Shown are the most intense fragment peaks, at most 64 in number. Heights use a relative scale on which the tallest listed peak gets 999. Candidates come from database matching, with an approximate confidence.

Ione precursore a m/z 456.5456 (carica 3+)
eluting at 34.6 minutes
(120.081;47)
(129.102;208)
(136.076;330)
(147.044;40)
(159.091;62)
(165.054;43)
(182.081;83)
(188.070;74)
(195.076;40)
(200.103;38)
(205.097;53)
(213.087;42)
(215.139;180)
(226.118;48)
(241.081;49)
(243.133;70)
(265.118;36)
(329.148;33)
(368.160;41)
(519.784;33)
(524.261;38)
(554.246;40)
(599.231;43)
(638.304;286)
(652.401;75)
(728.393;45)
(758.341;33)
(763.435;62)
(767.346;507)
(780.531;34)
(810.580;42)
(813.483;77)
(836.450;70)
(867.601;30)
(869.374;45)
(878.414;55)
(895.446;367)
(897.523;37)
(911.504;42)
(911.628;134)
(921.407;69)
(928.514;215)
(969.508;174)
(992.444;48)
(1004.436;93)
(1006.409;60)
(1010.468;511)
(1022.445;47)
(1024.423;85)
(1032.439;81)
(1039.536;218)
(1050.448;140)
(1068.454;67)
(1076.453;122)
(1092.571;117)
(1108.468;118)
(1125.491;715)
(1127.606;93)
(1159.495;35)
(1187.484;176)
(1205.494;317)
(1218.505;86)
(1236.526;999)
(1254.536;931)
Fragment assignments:
y1 +W 205.097
y2 +Y 368.160
y3 +R 524.261
y4 +N 638.304
y5 +E 767.346
y6 +K 895.446
y7 +D 1010.468
y8 +D 1125.491
y9 +E 1254.536
b2 +LE 243.133
y6-17 878.414
y8-17 1108.468
y8-18^2 554.246
y9-18 1236.526
a2 215.139
Imm-Y 136.076
Imm-W 159.091
Sequence: LEDDKENRYW - 99%
Theoretical neutral mass: 1366.6153 Da
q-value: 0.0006
Protein: Poly [ADP-ribose] polymerase 1 (PARP1, P09874)
Taxon: Homo sapiens
Neutral mass: 1366.615 Da
Residues the ladder does not order: none

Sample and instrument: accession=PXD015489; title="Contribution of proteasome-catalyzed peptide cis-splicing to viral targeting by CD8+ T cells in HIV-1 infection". Organism(s): Homo sapiens. Recorded for this sample: strain: C8166; material: T cell line cells; treatment: uninfected; extract: HLA class I-bound peptides (W6/32 immunoprecipitation). These peptides were analyzed without prior protease digestion. The peptides were measured on Orbitrap Fusion Lumos.